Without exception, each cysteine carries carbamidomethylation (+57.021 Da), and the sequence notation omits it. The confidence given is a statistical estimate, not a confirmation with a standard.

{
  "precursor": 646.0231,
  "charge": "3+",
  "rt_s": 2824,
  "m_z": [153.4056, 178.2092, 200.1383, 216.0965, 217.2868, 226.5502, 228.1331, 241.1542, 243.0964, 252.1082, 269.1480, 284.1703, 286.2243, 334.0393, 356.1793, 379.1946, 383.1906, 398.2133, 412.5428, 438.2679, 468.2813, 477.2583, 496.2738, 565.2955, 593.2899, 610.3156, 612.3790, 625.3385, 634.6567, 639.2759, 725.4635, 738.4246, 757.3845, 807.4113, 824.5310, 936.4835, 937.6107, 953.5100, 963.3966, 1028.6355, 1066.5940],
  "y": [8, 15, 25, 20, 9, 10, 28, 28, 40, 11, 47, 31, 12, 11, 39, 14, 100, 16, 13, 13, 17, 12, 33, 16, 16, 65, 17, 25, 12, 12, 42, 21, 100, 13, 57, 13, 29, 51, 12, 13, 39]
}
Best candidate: [+26.0157]-IENINFLLSQINLNHK
Match confidence: good, 90%
Theoretical neutral mass: 1935.0578 Da
Mass error: -5.3 ppm
Bonds covered: 11 of 15
Source protein: Peptidase M41 domain-containing protein (Fjoh_2304, A5FHI3)
Position in protein: 117-132
Organism: Flavobacterium johnsoniae
Ion assignments: 284.1703 -> y2 | 398.2133 -> y3 | 625.3385 -> y5 | 738.4246 -> y6 | 953.5100 -> y8 | 477.2583 -> y8^2 | 1066.5940 -> y9 | 269.1480 -> b2 | 383.1906 -> b3 | 496.2738 -> b4 | 610.3156 -> b5 | 757.3845 -> b6 | 936.4835 -> y8-NH3 | 593.2899 -> b5-NH3 | 241.1542 -> a2 | 468.2813 -> a4 | 200.1383 -> int(NI-CO) | 216.0965 -> int(SQ) | 228.1331 -> int(NI) | 252.1082 -> int(NH)

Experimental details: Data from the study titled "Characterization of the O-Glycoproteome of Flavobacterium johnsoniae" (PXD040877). Organism: Flavobacterium johnsoniae UW101. The sample: strain: UW101; material: soluble fraction; extract: SDS-PAGE gel bands, trypsin digest. The protein sample was treated with trypsin for digestion. Instrument: Orbitrap Fusion Lumos.